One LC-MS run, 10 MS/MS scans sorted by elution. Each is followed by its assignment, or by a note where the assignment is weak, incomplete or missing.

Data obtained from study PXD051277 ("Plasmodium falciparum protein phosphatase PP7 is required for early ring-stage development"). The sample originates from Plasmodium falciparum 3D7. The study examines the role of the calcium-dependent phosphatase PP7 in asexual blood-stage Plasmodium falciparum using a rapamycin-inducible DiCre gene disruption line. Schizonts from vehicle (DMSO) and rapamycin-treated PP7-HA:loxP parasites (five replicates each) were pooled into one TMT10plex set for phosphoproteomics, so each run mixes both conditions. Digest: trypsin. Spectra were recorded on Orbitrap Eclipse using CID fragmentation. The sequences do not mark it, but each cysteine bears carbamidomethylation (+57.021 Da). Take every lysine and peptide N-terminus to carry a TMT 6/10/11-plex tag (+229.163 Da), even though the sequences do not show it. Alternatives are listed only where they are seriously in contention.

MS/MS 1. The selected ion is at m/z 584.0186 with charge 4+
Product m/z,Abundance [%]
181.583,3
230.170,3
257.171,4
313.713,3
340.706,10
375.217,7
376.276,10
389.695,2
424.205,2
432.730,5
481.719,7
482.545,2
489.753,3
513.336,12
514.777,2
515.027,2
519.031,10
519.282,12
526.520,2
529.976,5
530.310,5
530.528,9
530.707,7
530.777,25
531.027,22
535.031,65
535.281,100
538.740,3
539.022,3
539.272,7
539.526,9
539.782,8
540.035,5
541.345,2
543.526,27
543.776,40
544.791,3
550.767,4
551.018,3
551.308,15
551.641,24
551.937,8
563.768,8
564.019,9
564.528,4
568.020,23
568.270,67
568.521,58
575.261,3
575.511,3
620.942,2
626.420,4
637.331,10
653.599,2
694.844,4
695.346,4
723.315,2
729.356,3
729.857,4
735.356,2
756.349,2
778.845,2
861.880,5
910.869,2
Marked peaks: 376.28 y1 +K; 513.34 y2 +H; 257.17 y2²⁺; 626.42 y3 +I; 313.71 y3²⁺; 544.79 y7²⁺; 637.33 y9²⁺ +NA; 694.84 y10²⁺ +D; 389.70 b4²⁺; 530.71 b6²⁺ +S[Phospho]D; 910.87 b13²⁺; 729.36 y11-H3PO4²⁺; 340.71 b4-H3PO4²⁺; 424.21 b5-H3PO4²⁺; 481.72 b6-H3PO4²⁺; 538.74 b7-H3PO4²⁺; 861.88 b13-H3PO4²⁺; 568.02 parent-CH4SO⁴⁺; 230.17 whole tag; 695.35 y10²⁺ 13C; 729.86 y11-H3PO4²⁺ 13C
Assignment: RQPS[Phospho]S[Phospho]DNANNSM[Oxidation]IHK (0.90)
Protein match: Uncharacterized protein (PF3D7_1312800, Q8IEJ4)
Residues: 1478-1492

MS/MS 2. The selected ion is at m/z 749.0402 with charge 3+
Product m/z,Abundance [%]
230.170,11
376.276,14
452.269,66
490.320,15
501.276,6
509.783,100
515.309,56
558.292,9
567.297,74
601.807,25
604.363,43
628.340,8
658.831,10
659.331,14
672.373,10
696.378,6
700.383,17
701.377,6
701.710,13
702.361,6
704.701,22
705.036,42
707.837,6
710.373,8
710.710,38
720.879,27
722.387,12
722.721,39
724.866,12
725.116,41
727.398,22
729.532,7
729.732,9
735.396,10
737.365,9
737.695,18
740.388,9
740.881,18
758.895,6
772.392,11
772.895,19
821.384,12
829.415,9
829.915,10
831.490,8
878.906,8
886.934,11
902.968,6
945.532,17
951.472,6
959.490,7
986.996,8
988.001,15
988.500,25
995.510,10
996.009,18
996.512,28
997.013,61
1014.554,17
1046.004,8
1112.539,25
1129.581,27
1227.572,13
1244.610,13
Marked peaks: 376.28 y1 +K; 490.32 y2 +N; 604.36 y3 +N; 831.49 y5 +NI; 945.53 y6 +N; 1112.54 y7 +S[Phospho]; 452.27 b4²⁺; 509.78 b5²⁺ +D; 567.30 b6²⁺ +D; 821.38 b10²⁺; 1014.55 y7-H3PO4; 1129.58 y8-H3PO4; 1244.61 y9-H3PO4; 558.29 b6-H2O²⁺; 601.81 b7-H3PO4²⁺; 658.83 b8-H3PO4²⁺; 772.39 b10-H3PO4²⁺; 829.42 b11-H3PO4²⁺; 230.17 whole tag; 659.33 b8-H3PO4²⁺ 13C; 772.90 b10-H3PO4²⁺ 13C; 829.92 b11-H3PO4²⁺ 13C
Assignment: NSKDDDS[Phospho]NNINNK (0.99)

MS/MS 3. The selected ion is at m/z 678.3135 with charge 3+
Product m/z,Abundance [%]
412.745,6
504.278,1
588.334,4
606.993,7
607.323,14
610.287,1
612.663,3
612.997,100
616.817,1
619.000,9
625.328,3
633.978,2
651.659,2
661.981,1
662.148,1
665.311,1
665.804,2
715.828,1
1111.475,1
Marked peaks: 412.75 y4²⁺; 610.29 y7²⁺ +NNS[Phospho]; 504.28 y6-H3PO4²⁺; 625.33 y8-H3PO4²⁺; 665.31 y8-H2O²⁺; 665.80 y8-NH3²⁺; 588.33 b3-H3PO4; 1111.48 b7-H3PO4; 715.83 b9-H3PO4²⁺
Assignment: QFT[Phospho]QNNS[Phospho]YREK (0.90)
Protein match: Clathrin heavy chain (PF3D7_1219100, Q8I5L6)
Residues: 1344-1354

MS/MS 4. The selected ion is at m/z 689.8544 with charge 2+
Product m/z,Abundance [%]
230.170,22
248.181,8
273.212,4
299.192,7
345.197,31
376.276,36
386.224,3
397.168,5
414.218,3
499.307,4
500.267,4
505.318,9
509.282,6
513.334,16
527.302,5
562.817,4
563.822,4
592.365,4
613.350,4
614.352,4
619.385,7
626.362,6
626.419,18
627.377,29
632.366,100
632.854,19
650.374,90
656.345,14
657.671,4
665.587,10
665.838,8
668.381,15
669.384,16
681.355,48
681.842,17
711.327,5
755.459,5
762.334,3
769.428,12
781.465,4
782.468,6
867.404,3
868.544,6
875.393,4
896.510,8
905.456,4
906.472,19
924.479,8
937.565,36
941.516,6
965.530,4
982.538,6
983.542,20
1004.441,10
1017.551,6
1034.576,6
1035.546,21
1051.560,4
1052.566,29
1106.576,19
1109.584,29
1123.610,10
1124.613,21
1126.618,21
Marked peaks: 376.28 y1 +K; 505.32 y2 +E; 668.38 y3 +Y; 781.47 y4 +I; 982.54 y6 +SN; 397.17 b1 +S[Phospho]; 711.33 b4 +SNI; 650.37 y3-H2O; 386.22 b2-H3PO4; 500.27 b3-H3PO4; 613.35 b4-H3PO4; 905.46 b6-H3PO4; 230.17 whole tag
Assignment: S[Phospho]SNIYEK (0.99)
Protein match: Uncharacterized protein (PF3D7_1320700, Q8IEA7)
Residues: 918-924

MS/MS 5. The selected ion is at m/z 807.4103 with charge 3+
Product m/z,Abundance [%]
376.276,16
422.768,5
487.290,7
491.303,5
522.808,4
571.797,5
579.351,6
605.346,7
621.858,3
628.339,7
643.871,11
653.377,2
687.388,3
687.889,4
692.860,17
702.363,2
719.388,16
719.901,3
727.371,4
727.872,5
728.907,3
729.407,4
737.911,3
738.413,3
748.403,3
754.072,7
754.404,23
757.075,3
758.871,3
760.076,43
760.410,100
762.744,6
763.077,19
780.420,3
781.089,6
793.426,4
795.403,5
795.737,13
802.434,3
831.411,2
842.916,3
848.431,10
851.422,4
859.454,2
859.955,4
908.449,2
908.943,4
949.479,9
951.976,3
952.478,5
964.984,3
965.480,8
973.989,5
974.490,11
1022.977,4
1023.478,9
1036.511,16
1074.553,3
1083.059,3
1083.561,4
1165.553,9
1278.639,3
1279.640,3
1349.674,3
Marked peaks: 376.28 y1 +K; 491.30 y2 +D; 605.35 y3 +N; 719.39 y4 +N; 848.43 y5 +E; 949.48 y6 +T; 1036.51 y7 +S; 1165.55 y8 +E; 1278.64 y9 +L; 1349.67 y10 +A; 571.80 b6²⁺; 628.34 b7²⁺ +L; 692.86 b8²⁺ +E; 851.42 b11²⁺ +STE; 908.45 b12²⁺ +N; 1022.98 b14²⁺ +ND; 702.36 y4-NH3; 831.41 y5-NH3; 422.77 b4-H3PO4²⁺; 487.29 b5-H3PO4²⁺; 522.81 b6-H3PO4²⁺; 579.35 b7-H3PO4²⁺; 643.87 b8-H3PO4²⁺; 687.39 b9-H3PO4²⁺; 727.37 b9-H2O²⁺; 737.91 b10-H3PO4²⁺; 802.43 b11-H3PO4²⁺; 859.45 b12-H3PO4²⁺; 973.99 b14-H3PO4²⁺; 687.89 b9-H3PO4²⁺ 13C; 727.87 b9-H2O²⁺ 13C; 738.41 b10-H3PO4²⁺ 13C; 859.96 b12-H3PO4²⁺ 13C; 908.94 b12²⁺ 13C; 974.49 b14-H3PO4²⁺ 13C; 1023.48 b14²⁺ 13C; 1279.64 y9 13C
Assignment: S[Phospho]KTSEALESTENNDK (0.50); or SKTS[Phospho]EALESTENNDK (0.40); or SKT[Phospho]SEALESTENNDK (0.10)
The fragments leave the site open.
Protein match: U4/U6.U5 small nuclear ribonucleoprotein, putative (PF3D7_0818000, C0H4V5)
Residues: 8-22

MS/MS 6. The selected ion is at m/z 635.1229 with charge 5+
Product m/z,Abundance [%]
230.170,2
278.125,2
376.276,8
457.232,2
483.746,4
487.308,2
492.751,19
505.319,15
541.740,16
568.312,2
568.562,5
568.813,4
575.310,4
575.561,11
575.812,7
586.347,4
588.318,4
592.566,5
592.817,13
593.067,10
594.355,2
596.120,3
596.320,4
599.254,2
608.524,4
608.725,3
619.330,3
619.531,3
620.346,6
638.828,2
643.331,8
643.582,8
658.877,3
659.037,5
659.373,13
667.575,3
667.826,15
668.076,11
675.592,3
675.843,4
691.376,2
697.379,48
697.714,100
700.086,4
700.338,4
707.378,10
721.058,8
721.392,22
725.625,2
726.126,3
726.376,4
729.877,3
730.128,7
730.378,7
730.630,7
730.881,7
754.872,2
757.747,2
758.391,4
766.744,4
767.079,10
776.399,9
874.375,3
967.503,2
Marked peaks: 376.28 y1 +K; 505.32 y2 +E; 620.35 y3 +D; 707.38 y4 +S; 874.38 y5 +S[Phospho]; 541.74 y7²⁺ +AH; 599.25 y8²⁺ +D; 588.32 b3 +TQE; 594.36 b6²⁺ +LKE; 658.88 b7²⁺ +E; 659.04 b11³⁺; 697.38 b12³⁺ +D; 721.06 b13³⁺ +A; 766.74 b14³⁺ +H; 487.31 y2-H2O; 776.40 y5-H3PO4; 457.23 y6-H3PO4²⁺; 492.75 y7-H3PO4²⁺; 230.17 whole tag; 697.71 b12³⁺ 13C; 767.08 b14³⁺ 13C
Assignment: TQELKEEGKEDDAHS[Phospho]SDEK (0.95)
Protein match: Protein transport protein SEC7, putative (PF3D7_1442900, Q8IL42)
Residues: 3361-3379

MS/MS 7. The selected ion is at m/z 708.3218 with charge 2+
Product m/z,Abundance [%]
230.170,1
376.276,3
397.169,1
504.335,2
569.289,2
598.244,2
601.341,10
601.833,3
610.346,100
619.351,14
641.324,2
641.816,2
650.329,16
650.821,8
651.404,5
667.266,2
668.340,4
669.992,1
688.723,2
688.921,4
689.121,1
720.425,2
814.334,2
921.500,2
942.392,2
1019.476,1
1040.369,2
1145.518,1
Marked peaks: 376.28 y1 +K; 504.34 y2 +Q; 651.40 y3 +F; 1019.48 y6 +SNS[Phospho]; 397.17 b1 +S[Phospho]; 598.24 b3 +SN; 1040.37 b6 +S[Phospho]FQ; 720.43 y4-H3PO4; 921.50 y6-H3PO4; 667.27 b4-H3PO4; 814.33 b5-H3PO4; 942.39 b6-H3PO4; 230.17 whole tag
Assignment: S[Phospho]SNS[Phospho]FQK (0.90)
Protein match: Inner membrane complex protein 1c, putative (PF3D7_1003600, Q8IK01)
Residues: 7-13

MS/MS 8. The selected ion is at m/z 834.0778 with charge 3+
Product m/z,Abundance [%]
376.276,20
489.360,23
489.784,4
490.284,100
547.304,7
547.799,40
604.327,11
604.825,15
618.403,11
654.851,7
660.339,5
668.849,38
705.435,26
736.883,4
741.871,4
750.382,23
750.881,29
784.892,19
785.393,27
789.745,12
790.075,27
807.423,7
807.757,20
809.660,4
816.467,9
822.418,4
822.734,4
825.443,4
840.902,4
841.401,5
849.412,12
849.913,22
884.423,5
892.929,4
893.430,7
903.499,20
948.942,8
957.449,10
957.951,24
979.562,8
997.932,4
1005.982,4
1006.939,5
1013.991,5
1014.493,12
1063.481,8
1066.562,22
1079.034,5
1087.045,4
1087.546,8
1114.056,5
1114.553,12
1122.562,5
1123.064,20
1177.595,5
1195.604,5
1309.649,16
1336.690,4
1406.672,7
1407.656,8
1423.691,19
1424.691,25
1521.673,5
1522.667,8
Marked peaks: 376.28 y1 +K; 489.36 y2 +I; 618.40 y3 +E; 705.44 y4 +S; 1521.67 y10; 979.56 b4; 490.28 b4²⁺; 547.30 b5²⁺ +N; 604.33 b6²⁺ +N; 1336.69 b7 +E; 668.85 b7²⁺; 750.38 b8²⁺ +Y; 816.47 y5-H2O; 903.50 y6-H3PO4; 1066.56 y7-H3PO4; 1195.60 y8-H3PO4; 1309.65 y9-H3PO4; 1423.69 y10-H3PO4; 660.34 b7-NH3²⁺; 741.87 b8-NH3²⁺; 784.89 b9-H3PO4²⁺; 849.41 b10-H3PO4²⁺; 892.93 b11-H3PO4²⁺; 957.45 b12-H3PO4²⁺; 997.93 b12-NH3²⁺; 1013.99 b13-H3PO4²⁺; 604.83 b6²⁺ 13C; 750.88 b8²⁺ 13C; 785.39 b9-H3PO4²⁺ 13C; 849.91 b10-H3PO4²⁺ 13C; 893.43 b11-H3PO4²⁺ 13C; 1014.49 b13-H3PO4²⁺ 13C; 1424.69 y10-H3PO4 13C; 1522.67 y10 13C
Assignment: NKYDNNEYS[Phospho]ESEIK (0.99)
Protein match: Protein DOP1 homolog PFC0245c (PFC0245c, O97239)
Residues: 982-995

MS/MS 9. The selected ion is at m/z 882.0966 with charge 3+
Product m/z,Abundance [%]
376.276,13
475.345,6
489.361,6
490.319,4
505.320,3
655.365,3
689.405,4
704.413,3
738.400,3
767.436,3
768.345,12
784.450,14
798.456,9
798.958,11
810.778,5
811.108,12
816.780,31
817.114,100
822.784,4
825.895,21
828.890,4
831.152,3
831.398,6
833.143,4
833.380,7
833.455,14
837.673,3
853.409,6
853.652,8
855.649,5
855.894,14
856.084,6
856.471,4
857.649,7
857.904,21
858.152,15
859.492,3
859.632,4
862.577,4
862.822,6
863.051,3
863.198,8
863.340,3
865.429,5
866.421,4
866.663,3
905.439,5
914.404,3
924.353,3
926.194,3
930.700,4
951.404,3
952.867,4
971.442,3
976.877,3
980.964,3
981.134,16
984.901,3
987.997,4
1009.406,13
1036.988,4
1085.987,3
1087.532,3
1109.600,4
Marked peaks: 376.28 y1 +K; 475.35 y2 +V; 704.41 y4 +ND; 1109.60 y7 +YEI; 798.46 y9²⁺ +KE; 1036.99 y12²⁺ +T[Phospho]T[Phospho]D; 768.35 b8²⁺; 914.40 b10²⁺ +YE; 988.00 y12-H3PO4²⁺; 655.37 b4-H3PO4; 951.40 b6-H3PO4; 798.96 y9²⁺ 13C
Assignment: DNIT[Phospho]T[Phospho]DKEYEINDVK (0.90)
Protein match: Uncharacterized protein (PF3D7_1221900, Q8I5J4)
Residues: 395-409

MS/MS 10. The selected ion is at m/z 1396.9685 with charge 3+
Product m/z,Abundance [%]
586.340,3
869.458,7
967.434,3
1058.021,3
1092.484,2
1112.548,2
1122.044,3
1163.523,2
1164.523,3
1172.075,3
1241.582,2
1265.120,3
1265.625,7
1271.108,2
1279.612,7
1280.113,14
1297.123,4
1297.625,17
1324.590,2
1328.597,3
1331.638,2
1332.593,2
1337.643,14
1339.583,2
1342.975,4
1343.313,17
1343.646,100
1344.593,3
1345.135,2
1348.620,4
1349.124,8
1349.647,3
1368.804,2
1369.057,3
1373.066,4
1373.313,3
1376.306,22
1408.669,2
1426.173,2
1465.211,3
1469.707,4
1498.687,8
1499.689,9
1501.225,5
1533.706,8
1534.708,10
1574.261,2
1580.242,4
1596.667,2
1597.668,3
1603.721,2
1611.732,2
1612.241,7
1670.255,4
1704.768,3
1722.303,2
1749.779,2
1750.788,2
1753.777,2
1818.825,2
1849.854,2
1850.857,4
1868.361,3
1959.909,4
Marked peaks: 1092.48 y8; 1163.52 y9 +A; 1533.71 y12 +EQL; 1749.78 y14 +TD; 1297.12 y19²⁺; 1611.73 y25²⁺; 586.34 b3 +QVE; 967.43 b6 +VS[Phospho]D; 1596.67 b12; 1328.60 b19²⁺; 1469.71 y12-CH4SO; 1265.12 y19-CH4SO²⁺; 869.46 b6-H3PO4; 1112.55 b8-H3PO4; 1241.58 b9-H3PO4; 1498.69 b12-H3PO4; 1122.04 b16-H3PO4²⁺; 1279.61 b19-H3PO4²⁺; 1849.85 b28-H3PO4²⁺; 1164.52 y9 13C; 1265.63 y19-CH4SO²⁺ 13C; 1280.11 b19-H3PO4²⁺ 13C; 1499.69 b12-H3PO4 13C; 1534.71 y12 13C; 1597.67 b12 13C; 1612.24 y25²⁺ 13C; 1750.79 y14 13C
Assignment: QVEVS[Phospho]DNEEAADKEEEVTDEQLAFEM[Oxidation]FEFAR (0.90)
Protein match: Tetratricopeptide repeat protein, putative (PF3D7_1205600, Q8I5Y9)
Residues: 107-137